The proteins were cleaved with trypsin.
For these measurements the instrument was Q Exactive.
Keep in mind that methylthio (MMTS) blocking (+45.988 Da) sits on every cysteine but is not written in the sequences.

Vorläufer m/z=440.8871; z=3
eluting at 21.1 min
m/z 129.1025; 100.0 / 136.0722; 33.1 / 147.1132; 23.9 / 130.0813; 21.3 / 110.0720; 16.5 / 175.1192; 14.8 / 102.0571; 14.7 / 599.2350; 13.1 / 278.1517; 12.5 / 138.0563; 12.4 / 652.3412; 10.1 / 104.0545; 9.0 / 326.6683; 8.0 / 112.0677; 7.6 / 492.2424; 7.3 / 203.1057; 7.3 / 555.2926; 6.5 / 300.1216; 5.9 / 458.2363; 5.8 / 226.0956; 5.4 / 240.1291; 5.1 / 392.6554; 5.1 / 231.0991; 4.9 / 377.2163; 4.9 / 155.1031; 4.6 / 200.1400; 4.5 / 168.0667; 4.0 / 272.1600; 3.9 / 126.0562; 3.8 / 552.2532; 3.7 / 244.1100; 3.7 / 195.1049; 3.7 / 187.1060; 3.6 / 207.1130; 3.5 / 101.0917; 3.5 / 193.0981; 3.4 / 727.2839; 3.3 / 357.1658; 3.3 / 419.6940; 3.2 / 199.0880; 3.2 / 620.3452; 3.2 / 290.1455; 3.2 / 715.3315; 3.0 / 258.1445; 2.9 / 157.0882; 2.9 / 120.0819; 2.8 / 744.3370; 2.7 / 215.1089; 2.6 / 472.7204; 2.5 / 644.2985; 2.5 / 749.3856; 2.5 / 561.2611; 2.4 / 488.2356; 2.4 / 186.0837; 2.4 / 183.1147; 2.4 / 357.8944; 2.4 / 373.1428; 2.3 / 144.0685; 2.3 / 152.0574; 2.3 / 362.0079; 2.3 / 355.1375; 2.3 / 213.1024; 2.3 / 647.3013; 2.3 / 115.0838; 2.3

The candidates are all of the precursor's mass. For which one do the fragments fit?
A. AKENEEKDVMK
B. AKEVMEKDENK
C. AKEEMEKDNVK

AKENEEKDVMK, listed as A. Matched b and y ions per candidate: 9 for A, 3 for B and 3 for C.

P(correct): 0.99
Fragment matches:
y1-H2O 129.1025
y1 147.1132
y2 278.1517
immonium M 104.0545
y4 492.2424
y3 377.2163
b2 200.1400
y9-H2O 2+ 552.2532
y5 620.3452
b8 2+ 472.7204
y6 749.3856
y9 2+ 561.2611
b2-NH3 183.1147